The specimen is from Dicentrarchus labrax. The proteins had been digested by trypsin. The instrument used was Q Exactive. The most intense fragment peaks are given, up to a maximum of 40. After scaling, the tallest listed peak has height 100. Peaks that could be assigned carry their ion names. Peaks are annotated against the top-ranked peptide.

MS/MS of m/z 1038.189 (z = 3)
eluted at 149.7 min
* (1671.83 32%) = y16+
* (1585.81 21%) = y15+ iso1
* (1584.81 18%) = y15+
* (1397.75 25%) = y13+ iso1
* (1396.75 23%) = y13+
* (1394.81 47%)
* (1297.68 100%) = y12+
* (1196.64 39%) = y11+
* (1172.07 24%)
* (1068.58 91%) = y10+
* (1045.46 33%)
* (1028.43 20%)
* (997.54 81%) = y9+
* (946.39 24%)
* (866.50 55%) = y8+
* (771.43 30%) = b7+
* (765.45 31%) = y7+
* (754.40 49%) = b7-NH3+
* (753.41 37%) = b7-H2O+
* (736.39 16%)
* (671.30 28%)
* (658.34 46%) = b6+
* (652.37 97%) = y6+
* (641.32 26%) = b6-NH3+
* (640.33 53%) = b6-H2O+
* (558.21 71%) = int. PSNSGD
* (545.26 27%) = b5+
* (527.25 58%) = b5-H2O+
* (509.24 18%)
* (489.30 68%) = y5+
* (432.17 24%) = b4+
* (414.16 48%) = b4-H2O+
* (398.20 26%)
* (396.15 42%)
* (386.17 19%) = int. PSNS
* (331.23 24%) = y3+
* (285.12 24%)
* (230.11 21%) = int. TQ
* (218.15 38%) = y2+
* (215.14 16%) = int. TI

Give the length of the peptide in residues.
Residue count: 30.

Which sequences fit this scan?
ESNTILLPSNSGDISGMVTQAMTIYGTLAK, 0.99

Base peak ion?
What appears at m/z 1297.68 is y12+, namely the last 12 residues (TQAMTIYGTLAK), charge 1+.

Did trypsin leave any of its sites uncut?
None were missed.

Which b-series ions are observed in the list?
b4, b5, b6 and b7.

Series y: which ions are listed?
y2, y3, y5, y6, y7, y8, y9, y10, y11, y12, y13, y15 and y16.